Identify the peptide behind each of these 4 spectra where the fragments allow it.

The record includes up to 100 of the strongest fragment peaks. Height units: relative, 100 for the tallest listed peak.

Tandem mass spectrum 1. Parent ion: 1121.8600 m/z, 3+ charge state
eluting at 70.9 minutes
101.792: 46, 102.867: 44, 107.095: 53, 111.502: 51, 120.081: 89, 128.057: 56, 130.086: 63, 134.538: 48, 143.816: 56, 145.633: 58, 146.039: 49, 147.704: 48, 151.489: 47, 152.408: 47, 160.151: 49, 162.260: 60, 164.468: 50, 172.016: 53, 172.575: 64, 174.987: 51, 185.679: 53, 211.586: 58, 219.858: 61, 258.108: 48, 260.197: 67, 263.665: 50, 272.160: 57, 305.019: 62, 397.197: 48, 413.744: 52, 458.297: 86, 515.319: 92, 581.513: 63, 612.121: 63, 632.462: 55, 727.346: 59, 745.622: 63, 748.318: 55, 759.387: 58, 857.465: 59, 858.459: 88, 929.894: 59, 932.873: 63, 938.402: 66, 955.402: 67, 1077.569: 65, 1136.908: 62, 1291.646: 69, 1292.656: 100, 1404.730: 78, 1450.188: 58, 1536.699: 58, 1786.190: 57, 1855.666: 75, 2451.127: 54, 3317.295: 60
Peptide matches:
1. SAIANAEHNYEM(ox)DANNLVVSQAFVDEGPTLK (tentative, 60%)
Peak annotations:
260.197: y2
458.297: y4
515.319: y5
759.387: y7
858.459: y8
1291.646: y12
272.160: b3
130.086: y1-NH3
120.081: immonium F
1292.656: y12 13C

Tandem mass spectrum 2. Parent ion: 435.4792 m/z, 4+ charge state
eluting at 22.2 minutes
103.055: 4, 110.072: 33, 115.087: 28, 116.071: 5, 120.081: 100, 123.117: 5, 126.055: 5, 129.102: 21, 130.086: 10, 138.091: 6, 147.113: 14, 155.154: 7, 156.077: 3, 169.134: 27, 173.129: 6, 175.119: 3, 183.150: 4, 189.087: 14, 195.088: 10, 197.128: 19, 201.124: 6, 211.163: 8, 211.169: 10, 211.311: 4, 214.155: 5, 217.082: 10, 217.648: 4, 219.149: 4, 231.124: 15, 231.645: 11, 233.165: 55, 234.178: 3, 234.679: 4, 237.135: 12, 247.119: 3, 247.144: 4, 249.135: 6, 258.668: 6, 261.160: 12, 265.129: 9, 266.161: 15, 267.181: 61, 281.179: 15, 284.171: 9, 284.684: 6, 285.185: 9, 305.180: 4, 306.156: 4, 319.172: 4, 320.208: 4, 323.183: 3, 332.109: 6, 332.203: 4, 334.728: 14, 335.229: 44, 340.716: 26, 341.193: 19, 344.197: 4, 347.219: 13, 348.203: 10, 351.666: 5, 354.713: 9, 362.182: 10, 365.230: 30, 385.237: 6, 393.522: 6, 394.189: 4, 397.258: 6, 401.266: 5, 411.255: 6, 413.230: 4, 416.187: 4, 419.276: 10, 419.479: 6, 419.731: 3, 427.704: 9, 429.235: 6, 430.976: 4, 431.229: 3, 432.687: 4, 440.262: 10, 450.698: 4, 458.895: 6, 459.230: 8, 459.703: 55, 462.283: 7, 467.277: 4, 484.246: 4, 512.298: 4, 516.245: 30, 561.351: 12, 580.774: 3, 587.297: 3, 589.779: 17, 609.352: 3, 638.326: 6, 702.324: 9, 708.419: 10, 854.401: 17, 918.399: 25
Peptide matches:
1. KHVPVFISEDM(ox)VGHK (confident, 99%)
Taxon: Bacillus subtilis
Peak annotations:
147.113: y1
284.171: y2
341.193: y3
440.262: y4
587.297: y5
702.324: y6
351.666: y6²⁺
416.187: y7²⁺
918.399: y8
459.703: y8²⁺
516.245: y9²⁺
589.779: y10²⁺
393.522: y10³⁺
458.895: y12³⁺
266.161: b2
365.230: b3
462.283: b4
231.645: b4²⁺
561.351: b5
281.179: b5²⁺
708.419: b6
354.713: b6²⁺
411.255: b7²⁺
129.102: y1-H2O
130.086: y1-NH3
323.183: y3-H2O
638.326: y6-CH4SO
854.401: y8-CH4SO
427.704: y8-CH4SO²⁺
450.698: y8-H2O²⁺
484.246: y9-CH4SO²⁺
580.774: y10-H2O²⁺
249.135: b2-NH3
347.219: b3-H2O
348.203: b3-NH3
419.479: p-CH4SO⁴⁺
430.976: p-H2O⁴⁺
169.134: int. VP-CO
173.129: int. IS-CO
189.087: int. SE-CO
195.088: int. GH
197.128: int. VP
201.124: int. IS
217.082: int. SE
219.149: int. VF-CO
233.165: int. FI-CO
237.135: int. HV
247.144: int. VF
261.160: int. FI
332.109: int. SED
344.197: int. PVF
110.072: immonium H
120.081: immonium F
419.731: p-CH4SO⁴⁺ 13C
431.229: p-H2O⁴⁺ 13C
459.230: y12³⁺ 13C

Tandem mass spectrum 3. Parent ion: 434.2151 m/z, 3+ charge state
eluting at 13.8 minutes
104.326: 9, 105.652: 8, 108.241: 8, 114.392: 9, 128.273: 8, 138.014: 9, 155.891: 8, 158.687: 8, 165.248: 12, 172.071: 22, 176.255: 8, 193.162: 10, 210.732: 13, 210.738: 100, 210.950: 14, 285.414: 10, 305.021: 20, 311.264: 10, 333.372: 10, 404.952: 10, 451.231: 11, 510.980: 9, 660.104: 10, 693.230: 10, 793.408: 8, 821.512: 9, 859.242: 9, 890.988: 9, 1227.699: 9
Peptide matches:
1. GNVEIHTNAM(ox)AK (tentative, 60%)
Peak annotations:
451.231: y8²⁺
172.071: b2

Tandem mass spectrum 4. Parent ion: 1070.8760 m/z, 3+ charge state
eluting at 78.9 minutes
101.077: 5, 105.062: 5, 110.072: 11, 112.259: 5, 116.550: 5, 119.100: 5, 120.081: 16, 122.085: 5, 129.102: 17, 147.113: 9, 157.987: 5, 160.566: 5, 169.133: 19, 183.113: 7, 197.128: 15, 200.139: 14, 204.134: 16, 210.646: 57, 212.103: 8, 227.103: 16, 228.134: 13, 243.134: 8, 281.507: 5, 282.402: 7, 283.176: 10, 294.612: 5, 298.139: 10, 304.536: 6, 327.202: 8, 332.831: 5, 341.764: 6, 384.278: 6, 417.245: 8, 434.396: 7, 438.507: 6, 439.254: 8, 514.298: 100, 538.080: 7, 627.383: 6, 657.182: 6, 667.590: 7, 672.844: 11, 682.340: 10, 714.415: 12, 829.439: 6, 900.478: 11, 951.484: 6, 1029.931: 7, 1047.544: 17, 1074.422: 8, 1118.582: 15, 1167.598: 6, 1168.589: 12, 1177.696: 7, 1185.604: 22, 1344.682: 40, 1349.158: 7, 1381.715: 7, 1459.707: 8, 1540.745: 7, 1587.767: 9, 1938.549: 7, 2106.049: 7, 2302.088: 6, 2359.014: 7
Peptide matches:
1. QVVPVHYNTFPVIEQDPEAFADSLPGGVGK (confident, 99%)
Taxon: Bacillus subtilis
Peak annotations:
147.113: y1
204.134: y2
417.245: y5
514.298: y6
627.383: y7
714.415: y8
829.439: y9
900.478: y10
1047.544: y11
1118.582: y12
1344.682: y14
672.844: y14²⁺
1459.707: y15
1587.767: y16
228.134: b2
327.202: b3
1185.604: b10
1381.715: b12
1349.158: b24²⁺
129.102: y1-H2O
1167.598: b10-H2O
1168.589: b10-NH3
200.139: a2
169.133: int. VP-CO
197.128: int. VP
212.103: int. PGG
227.103: int. PE
243.134: int. IE
298.139: int. PEA
439.254: int. PVIE
682.340: int. PVIEQD
110.072: immonium H
120.081: immonium F

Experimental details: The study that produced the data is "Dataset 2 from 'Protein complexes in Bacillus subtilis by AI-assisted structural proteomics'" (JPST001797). The origin of the sample is Bacillus subtilis subsp. subtilis str. 168. Enzyme used for proteolysis: trypsin. Acquisition instrument: Q Exactive HF.